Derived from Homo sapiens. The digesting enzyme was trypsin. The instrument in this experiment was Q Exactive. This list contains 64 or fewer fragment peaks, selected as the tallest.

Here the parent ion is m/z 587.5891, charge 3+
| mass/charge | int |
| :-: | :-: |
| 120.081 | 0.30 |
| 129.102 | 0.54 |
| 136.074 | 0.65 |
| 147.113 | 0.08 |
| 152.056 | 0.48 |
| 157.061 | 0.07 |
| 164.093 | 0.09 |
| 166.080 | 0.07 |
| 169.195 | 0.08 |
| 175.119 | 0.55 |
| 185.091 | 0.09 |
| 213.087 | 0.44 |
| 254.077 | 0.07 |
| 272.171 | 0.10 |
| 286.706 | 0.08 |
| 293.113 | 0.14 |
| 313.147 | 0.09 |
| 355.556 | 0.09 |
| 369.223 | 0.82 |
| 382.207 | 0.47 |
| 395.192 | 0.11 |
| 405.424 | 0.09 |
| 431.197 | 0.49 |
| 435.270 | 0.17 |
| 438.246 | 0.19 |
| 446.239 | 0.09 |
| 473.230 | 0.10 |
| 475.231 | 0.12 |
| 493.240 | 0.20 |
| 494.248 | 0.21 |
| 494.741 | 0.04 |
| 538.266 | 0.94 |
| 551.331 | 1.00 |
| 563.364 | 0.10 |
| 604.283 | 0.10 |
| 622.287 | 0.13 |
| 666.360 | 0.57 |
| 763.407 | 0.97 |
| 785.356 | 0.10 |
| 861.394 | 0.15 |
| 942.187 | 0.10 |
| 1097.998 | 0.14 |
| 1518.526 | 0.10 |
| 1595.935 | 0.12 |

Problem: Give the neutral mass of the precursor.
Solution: With 1.00728 as the proton mass, (m/z − 1.00728) × 3 = 1759.745 Da.

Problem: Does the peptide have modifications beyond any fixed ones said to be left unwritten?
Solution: Yes, this peptide has phosphorylation on S11.

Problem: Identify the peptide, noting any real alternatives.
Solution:
- NSKYEYDPDIS(ph)PPR [confident, 99%]

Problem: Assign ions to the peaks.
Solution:
| m/z | ion |
|---|---|
| 175.12 | y1 |
| 272.17 | y2 |
| 369.22 | y3 |
| 861.39 | y7 |
| 431.20 | y7^2 |
| 493.24 | b4 |
| 622.29 | b5 |
| 785.36 | b6 |
| 438.25 | y4-98 |
| 551.33 | y5-98 |
| 666.36 | y6-98 |
| 763.41 | y7-98 |
| 382.21 | y7-98^2 |
| 313.15 | b3-17 |
| 475.23 | b4-18 |
| 185.09 | internal DP-28 |
| 213.09 | internal DP |
| 293.11 | internal YE |
| 136.07 | imm Y |

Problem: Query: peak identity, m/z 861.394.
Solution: For m/z 861.394, the assignment is y7: the last 7 residues (PDISPPR), charge 1+.

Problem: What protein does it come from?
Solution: BUD13 homolog (BUD13, Q9BRD0), residues 315 to 328.